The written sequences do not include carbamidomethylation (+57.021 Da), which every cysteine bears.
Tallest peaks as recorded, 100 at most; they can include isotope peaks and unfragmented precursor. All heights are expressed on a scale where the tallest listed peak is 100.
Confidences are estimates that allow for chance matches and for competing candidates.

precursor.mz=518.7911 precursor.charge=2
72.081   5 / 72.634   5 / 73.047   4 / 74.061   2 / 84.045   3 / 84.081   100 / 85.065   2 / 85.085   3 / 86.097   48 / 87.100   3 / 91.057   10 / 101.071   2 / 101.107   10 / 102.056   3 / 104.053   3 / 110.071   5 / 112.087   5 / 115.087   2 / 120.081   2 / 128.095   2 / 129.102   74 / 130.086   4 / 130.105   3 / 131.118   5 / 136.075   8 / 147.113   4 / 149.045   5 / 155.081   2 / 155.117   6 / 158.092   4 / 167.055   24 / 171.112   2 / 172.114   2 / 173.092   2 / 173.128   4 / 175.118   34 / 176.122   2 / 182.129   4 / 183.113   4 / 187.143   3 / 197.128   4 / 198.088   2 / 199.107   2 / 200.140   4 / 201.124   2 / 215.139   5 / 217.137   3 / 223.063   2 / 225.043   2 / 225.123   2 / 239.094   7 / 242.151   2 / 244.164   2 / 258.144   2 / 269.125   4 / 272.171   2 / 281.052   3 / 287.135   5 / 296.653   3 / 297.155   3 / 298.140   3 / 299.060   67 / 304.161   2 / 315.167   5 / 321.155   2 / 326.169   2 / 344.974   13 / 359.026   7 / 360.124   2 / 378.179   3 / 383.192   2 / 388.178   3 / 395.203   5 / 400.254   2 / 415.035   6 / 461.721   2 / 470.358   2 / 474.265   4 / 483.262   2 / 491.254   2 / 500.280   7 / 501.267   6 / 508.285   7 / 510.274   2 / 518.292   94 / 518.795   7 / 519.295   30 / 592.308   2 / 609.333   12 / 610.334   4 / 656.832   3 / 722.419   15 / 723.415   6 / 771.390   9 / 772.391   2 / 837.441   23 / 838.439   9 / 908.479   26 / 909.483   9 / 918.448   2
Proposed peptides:
  KADLTLGYR | 99%
Molecular formula: C46H77N13O14; Mass error: -3.5 ppm; Matched intensity: 41%; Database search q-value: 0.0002; From protein: Cobyrinate a,c-diamide synthase (cbiA, A0A0K2GBA6); Location: 366-374; Measured neutral mass: 1035.568 Da; Order not shown by the fragments: G7-Y8
Annotated peaks: 175.12 y1, 395.20 y3, 508.29 y4, 609.33 y5, 722.42 y6, 837.44 y7, 908.48 y8, 200.14 b2, 315.17 b3, 158.09 y1-17, 321.16 y2-17, 378.18 y3-17, 491.25 y4-17, 592.31 y5-17, 296.65 y5-17(2+), 182.13 b2-18, 183.11 b2-17, 298.14 b3-17, 101.11 a1, 510.27 precursor-17(2+), 74.06 imm(T), 84.08 imm(K-17), 86.10 imm(L/I), 112.09 imm(R-17), 136.08 imm(Y), 85.09 imm(K-17)+i, 87.10 imm(L/I)+i, 176.12 y1+i, 610.33 y5+i, 838.44 y7+i, 909.48 y8+i

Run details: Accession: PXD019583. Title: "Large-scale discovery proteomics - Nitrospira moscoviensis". Organism(s): Nitrospira moscoviensis. Sample details: run type: fraction series; strain: M-1; genome: NZ_CP011801.1; material: cells; medium: NOB mineral salts medium with nitrite; setting: membrane bioreactor, steady state; extract: soluble protein fraction, high pH reversed-phase fractionated; fraction: high pH fraction 3. Protein cleavage by trypsin. Source instrument: Q Exactive.